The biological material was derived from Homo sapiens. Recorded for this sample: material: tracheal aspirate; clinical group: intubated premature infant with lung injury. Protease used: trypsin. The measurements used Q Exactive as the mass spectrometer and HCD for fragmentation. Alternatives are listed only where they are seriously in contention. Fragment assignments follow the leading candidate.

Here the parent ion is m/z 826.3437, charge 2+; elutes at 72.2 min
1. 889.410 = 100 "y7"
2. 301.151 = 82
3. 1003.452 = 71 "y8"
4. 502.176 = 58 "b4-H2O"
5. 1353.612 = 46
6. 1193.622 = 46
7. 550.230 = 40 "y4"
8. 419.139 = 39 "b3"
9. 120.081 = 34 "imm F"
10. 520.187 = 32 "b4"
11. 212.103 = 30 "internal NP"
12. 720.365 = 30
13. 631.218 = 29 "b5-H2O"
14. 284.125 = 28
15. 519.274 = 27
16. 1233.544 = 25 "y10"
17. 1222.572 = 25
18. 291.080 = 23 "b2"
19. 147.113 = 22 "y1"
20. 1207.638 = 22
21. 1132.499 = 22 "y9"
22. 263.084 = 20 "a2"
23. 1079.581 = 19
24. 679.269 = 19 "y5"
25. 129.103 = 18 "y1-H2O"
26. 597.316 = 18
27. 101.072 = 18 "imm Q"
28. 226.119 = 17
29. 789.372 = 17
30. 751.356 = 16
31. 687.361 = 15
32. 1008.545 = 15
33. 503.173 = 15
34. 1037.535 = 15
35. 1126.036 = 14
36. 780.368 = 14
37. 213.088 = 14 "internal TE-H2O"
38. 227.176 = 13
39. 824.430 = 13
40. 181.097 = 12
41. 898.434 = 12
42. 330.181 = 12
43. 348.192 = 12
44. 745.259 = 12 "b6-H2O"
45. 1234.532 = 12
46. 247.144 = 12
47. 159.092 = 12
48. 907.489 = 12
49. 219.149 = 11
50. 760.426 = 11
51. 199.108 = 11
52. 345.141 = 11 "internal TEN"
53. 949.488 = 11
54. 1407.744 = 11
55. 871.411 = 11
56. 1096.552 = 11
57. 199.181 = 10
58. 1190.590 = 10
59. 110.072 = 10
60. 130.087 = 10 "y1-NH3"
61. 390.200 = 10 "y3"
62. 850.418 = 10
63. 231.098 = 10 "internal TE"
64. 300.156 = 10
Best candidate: C(+39.99)FQTENPLEC(+57.02)QDK 0.75
Precursor neutral mass: 1650.673 Da